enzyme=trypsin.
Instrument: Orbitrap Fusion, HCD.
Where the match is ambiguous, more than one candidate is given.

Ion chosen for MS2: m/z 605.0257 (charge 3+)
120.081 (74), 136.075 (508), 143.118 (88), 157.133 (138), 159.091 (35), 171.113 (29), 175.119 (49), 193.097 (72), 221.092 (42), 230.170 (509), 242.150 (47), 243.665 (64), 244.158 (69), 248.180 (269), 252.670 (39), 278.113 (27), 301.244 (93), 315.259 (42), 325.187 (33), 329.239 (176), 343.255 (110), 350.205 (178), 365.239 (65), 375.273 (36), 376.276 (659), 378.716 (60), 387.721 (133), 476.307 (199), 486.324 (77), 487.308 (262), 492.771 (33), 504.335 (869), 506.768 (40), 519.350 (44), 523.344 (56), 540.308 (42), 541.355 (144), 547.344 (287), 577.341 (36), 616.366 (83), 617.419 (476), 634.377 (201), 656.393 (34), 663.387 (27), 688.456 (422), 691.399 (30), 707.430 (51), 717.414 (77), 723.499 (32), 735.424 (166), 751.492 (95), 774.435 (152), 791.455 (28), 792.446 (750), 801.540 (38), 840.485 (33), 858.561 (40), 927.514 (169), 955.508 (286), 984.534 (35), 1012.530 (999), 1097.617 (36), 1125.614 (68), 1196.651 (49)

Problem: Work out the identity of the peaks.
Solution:
120.081,imm F
136.075,imm Y
143.118,int. GI-CO
171.113,int. GI
193.097,int. GY-CO
221.092,int. GY
230.170,tag ion
242.150,int. IQ
244.158,y2-NH3 2+
252.670,y2 2+
278.113,int. GYG
301.244,a1
329.239,b1
376.276,y1
476.307,b2
486.324,y2-H2O
487.308,y2-NH3
504.335,y2
519.350,a3
547.344,b3
616.366,b4-H2O
617.419,y3
634.377,b4
688.456,y4
707.430,a5
717.414,b5-H2O
735.424,b5
774.435,b6-H2O
792.446,b6
801.540,y5
858.561,y6
927.514,a7
955.508,b7
984.534,a8
1012.530,b8
1097.617,a9
1125.614,b9
1196.651,b10

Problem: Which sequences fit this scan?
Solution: [+229.1629]-VFASTGYGIAIQK[+229.1629]
Est. probability: 0.99

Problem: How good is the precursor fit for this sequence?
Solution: theoretical_mz=605.0256; error=+0.1 ppm.

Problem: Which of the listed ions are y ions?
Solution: y1, y2, y3, y4, y5 and y6.

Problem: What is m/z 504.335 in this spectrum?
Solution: m/z 504.335 is assigned as y2, that is, the last 2 residues (QK), charge 1+.